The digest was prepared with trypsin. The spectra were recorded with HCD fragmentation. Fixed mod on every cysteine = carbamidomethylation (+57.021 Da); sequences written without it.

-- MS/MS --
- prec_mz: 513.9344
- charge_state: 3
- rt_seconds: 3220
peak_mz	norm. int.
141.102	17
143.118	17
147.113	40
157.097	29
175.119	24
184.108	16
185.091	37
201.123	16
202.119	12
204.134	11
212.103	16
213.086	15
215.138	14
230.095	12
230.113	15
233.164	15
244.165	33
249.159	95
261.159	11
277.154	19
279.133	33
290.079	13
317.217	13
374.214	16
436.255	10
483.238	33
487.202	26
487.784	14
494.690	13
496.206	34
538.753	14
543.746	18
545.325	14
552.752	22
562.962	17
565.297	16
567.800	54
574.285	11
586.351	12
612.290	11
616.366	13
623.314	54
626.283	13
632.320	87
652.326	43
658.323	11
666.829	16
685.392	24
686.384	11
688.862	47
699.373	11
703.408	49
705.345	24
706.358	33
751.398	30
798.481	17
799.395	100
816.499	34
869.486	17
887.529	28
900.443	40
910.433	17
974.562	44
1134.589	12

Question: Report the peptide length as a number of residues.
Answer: 13 residues.

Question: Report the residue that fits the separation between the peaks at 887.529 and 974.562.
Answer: Gap 87.033: serine (S), residue mass 87.032.

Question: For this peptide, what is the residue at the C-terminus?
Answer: Lysine, symbol K.

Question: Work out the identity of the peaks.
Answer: {"y1+": 147.113, "a2+": 249.159, "b2+": 277.154, "y3+": 317.217, "y9++": 487.784, "y10++": 567.800, "b10++": 612.290, "y11-H2O++": 623.314, "y11++": 632.320, "y6-H2O+": 685.392, "y6-NH3+": 686.384, "y12++": 688.862, "y6+": 703.408, "y7-H2O+": 798.481, "y7+": 816.499, "y8+": 887.529, "y9+": 974.562, "y10+": 1134.589}

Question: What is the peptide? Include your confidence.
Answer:
1) YLECSALTQ[+0.9840]RGLK, very strong

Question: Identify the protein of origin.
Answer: Ras-related C3 botulinum toxin substrate 1 (RAC1, P63000), residues 154 to 166 (shared; other genes: 2).

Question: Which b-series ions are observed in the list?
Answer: b2 and b10.

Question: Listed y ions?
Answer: y1, y3, y6, y7, y8, y9, y10, y11 and y12.

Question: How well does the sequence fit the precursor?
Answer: +3.3 ppm, based on a calculated m/z of 513.9327.